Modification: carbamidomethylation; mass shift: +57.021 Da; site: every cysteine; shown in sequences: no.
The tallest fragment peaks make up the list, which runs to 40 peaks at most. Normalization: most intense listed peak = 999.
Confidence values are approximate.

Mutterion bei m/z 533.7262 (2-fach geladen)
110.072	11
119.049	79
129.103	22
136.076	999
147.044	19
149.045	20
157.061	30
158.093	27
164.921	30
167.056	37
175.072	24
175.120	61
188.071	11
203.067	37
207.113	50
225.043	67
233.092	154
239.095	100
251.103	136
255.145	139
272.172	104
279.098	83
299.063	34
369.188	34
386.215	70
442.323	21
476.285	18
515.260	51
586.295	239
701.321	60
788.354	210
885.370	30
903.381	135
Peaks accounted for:
175.120 → y1 +R
272.172 → y2 +P
386.215 → y3 +N
515.260 → y4 +E
586.295 → y5 +A
701.321 → y6 +D
788.354 → y7 +S
903.381 → y8 +D
279.098 → b2 +YD
158.093 → y1-NH3
255.145 → y2-NH3
369.188 → y3-NH3
885.370 → y8-H2O
251.103 → a2
175.072 → internal-DS-CO
203.067 → internal-DS
136.076 → Imm-Y
Suggested sequence: YDSDAENPR (very strong, 99%)
Modifications: none
Molecular formula: C43H63N13O19
Monoisotopic mass: 1065.4363 Da
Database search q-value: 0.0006
Observed mass: 1065.438 Da

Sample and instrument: The sample analysed here came from Rattus norvegicus. Recorded for this sample: method: nanoLC-MS/MS, data-dependent acquisition, label-free. The protease here was trypsin.